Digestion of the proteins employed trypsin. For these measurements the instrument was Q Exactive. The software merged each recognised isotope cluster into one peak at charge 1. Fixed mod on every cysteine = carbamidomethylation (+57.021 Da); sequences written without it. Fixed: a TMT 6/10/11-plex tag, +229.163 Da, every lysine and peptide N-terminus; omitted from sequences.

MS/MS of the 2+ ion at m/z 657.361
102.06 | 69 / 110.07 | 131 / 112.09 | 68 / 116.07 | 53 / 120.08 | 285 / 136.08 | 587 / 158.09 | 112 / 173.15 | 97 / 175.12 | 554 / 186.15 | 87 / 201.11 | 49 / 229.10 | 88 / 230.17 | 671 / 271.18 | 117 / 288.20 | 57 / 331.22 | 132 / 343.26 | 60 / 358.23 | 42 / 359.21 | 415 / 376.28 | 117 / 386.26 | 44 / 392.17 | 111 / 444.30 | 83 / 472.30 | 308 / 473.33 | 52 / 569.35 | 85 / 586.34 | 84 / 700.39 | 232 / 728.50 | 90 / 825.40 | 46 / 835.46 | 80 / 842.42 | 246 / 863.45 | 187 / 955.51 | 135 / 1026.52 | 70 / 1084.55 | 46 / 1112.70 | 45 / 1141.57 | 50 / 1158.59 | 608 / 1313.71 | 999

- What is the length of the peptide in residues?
  It has 8 residues.

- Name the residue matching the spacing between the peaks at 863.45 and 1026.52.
  A difference of 163.07 is observed; it matches tyrosine (Y), residue mass 163.06.

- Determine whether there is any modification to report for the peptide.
  No, there is none to report.

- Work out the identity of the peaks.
  102.06	immonium E
112.09	immonium R-NH3
136.08	immonium Y
158.09	y1-NH3
175.12	y1
201.11	int PM-CO
229.10	int PM
230.17	cleaved tag
271.18	y2-NH3
288.20	y2
331.22	a1
359.21	b1
392.17	int PMY
444.30	a2
472.30	b2
569.35	b3
700.39	b4
825.40	y6-NH3
835.46	a5
842.42	y6
863.45	b5
955.51	y7
1026.52	b6
1313.71	precursor

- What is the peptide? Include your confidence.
  EIPMYYLR
Certainty: almost certain

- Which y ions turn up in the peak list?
  y1, y2, y6 and y7.